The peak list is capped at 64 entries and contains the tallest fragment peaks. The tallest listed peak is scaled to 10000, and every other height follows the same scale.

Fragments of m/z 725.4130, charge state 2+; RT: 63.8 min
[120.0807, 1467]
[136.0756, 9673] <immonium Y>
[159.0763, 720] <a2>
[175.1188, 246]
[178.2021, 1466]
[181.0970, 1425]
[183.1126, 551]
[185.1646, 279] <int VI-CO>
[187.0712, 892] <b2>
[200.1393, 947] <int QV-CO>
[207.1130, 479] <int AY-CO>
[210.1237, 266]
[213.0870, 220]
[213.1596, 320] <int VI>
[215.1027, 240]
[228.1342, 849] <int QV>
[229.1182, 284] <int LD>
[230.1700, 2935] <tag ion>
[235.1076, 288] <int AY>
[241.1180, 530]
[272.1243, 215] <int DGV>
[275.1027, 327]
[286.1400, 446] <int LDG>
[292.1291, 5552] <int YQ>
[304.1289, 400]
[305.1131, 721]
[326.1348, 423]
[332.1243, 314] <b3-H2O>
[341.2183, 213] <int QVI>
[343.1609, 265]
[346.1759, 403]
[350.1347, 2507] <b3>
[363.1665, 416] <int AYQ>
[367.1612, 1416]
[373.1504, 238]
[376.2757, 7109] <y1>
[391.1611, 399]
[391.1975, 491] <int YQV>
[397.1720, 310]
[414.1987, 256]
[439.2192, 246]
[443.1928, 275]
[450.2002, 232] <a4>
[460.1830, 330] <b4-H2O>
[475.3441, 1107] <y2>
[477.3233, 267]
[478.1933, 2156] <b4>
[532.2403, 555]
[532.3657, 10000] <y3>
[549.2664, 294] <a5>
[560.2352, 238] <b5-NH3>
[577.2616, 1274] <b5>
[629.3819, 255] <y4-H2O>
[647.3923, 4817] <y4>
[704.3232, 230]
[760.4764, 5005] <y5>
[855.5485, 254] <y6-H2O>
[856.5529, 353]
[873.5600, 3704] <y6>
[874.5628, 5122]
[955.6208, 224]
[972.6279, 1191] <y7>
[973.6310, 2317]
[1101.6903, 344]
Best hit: DAYQVILDGVK[TMT6plex] - 0.99
Modifications: a TMT 6/10/11-plex tag on K11
Molecular formula: C63[13C]4H109N14[15N]O20
Calculated monoisotopic mass: 1448.8078 Da
Explained intensity: 75%
Cleavages seen: 9 of 10
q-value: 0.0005
Source protein: Apoptosis inhibitor 5 (Api5, O35841)
Protein's organism: Mus musculus
Neutral mass: 1448.811 Da

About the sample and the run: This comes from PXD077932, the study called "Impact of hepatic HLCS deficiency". Sample organism: Mus musculus. Conditions of this sample: run type: fraction series; material: liver; genotype: Hlcs floxed; time: 24 h fasted; tmt mix: eGFP-injected control and iCre-injected Hlcs liver knockout; fraction: 16. Digest: trypsin. Acquisition details: instrument Orbitrap Fusion Lumos, fragmentation HCD.